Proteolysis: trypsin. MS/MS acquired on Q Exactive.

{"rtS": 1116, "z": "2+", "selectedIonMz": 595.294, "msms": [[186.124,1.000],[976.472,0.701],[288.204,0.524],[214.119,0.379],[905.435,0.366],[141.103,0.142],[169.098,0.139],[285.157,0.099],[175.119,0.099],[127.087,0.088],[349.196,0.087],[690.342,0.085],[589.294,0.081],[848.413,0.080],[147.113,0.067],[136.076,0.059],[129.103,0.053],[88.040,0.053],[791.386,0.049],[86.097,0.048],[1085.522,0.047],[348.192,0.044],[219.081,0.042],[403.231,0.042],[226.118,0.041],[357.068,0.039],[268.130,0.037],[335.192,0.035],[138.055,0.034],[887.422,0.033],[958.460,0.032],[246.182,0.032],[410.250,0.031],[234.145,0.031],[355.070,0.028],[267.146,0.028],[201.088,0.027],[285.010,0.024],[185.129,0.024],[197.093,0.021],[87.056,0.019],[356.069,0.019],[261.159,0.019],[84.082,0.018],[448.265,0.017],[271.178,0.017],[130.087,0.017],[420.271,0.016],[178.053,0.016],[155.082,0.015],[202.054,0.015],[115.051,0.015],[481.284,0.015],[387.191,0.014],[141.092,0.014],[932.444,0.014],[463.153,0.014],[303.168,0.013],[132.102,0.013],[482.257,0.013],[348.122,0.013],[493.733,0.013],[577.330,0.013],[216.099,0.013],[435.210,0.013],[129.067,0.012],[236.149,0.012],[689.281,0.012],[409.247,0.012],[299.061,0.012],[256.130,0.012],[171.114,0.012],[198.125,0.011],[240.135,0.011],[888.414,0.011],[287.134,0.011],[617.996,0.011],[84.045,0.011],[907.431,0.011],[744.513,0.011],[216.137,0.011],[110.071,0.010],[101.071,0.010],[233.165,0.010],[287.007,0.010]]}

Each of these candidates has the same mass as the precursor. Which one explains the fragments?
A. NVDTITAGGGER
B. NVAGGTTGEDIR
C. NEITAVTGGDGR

B. How many b and y ions match? 3 for A, 11 for B and 2 for C.

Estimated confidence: firm, 99%
What each peak is: 186.124 [a(2)]; 976.472 [y(10)]; 288.204 [y(2)]; 214.119 [b(2)]; 905.435 [y(9)]; 285.157 [b(3)]; 175.119 [y(1)]; 690.342 [y(6)]; 589.294 [y(5)]; 848.413 [y(8)]; 88.040 [immonium D]; 791.386 [y(7)]; 86.097 [immonium L/I]; 403.231 [y(3)]; 268.130 [b(3)-NH3]; 887.422 [y(9)-H2O]; 958.460 [y(10)-H2O]; 267.146 [b(3)-H2O]; 197.093 [b(2)-NH3]; 87.056 [a(1)]; 271.178 [y(2)-NH3]; 115.051 [internal GG]; 387.191 [y(7)-H2O++]; 216.099 [internal GGT]; 129.067 [internal AG]; 171.114 [internal VA]; 888.414 [y(9)-NH3]; 287.134 [internal AGGT]; 84.045 [immonium E-H2O]; 101.071 [internal AG-CO]